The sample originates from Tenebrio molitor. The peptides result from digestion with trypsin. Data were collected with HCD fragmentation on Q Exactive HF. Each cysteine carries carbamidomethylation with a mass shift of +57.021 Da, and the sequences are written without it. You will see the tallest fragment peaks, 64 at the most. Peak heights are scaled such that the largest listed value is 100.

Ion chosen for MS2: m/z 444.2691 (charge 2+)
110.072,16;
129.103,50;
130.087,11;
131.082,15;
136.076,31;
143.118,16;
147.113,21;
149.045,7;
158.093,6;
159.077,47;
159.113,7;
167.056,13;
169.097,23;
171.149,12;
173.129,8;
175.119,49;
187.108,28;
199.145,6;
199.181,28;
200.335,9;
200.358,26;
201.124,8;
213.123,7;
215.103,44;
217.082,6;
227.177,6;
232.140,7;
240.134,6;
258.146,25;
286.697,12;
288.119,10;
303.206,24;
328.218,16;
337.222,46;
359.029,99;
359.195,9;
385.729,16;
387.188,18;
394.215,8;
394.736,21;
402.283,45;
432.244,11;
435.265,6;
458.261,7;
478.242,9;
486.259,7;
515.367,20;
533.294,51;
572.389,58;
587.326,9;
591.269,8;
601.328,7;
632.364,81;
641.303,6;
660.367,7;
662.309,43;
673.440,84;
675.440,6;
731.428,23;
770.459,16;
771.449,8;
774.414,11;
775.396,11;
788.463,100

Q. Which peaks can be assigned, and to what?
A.
175.119	y1
402.283	y3
515.367	y4
572.389	y5
286.697	y5++
673.440	y6
337.222	y6++
788.463	y7
394.736	y7++
215.103	b2
486.259	b5
158.093	y1-NH3
328.218	y6-H2O++
770.459	y7-H2O
385.729	y7-H2O++
187.108	a2
435.265	precursor-H2O++
217.082	internal-DT
387.188	internal-DTGI

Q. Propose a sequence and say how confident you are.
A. VDTGIVKR - 99%
Probable co-eluting peptide: TGVVTEGVK, 2+, precursor 445.25. Ions: y1 147.113, b2 159.077, b3 258.146, y3 303.206, y4 432.244, b5 458.261, y5 533.294, y6 632.364, y7 731.428